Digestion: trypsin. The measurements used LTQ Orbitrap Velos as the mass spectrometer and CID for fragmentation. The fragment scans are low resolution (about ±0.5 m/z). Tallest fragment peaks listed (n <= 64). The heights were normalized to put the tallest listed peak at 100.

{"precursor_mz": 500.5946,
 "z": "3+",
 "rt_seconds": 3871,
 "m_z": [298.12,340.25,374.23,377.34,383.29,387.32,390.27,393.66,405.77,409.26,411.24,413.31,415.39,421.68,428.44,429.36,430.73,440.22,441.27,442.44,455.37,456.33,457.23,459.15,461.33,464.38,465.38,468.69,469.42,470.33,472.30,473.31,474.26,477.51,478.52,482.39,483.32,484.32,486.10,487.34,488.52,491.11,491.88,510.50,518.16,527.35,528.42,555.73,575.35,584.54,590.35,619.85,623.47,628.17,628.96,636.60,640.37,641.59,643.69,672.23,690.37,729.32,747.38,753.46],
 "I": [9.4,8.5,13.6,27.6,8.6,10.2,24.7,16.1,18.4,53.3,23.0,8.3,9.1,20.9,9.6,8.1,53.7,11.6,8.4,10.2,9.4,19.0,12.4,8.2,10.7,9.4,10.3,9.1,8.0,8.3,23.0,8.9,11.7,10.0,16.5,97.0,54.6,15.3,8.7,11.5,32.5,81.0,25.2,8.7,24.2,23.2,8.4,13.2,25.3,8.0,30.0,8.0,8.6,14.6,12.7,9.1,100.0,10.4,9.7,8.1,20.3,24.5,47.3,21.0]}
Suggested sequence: DQLVAILGDGGAGDAK (99%)
Monoisotopic mass: 1498.7627 Da; Mass error: -0.5 ppm; Measured neutral mass: 1498.762 Da; Residues whose order the peaks leave open: D1-V4, D14-K16
Peak identities: 390.27 is y4 | 461.33 is y5 | 575.35 is y7 | 690.37 is y8 | 747.38 is y9 | 374.23 is y9²⁺ | 430.73 is y10²⁺ | 487.34 is y11²⁺ | 456.33 is b4 | 527.35 is b5 | 640.37 is b6 | 753.46 is b7 | 405.77 is b8²⁺ | 584.54 is b13²⁺ | 340.25 is b3-NH3 | 528.42 is b5 iso1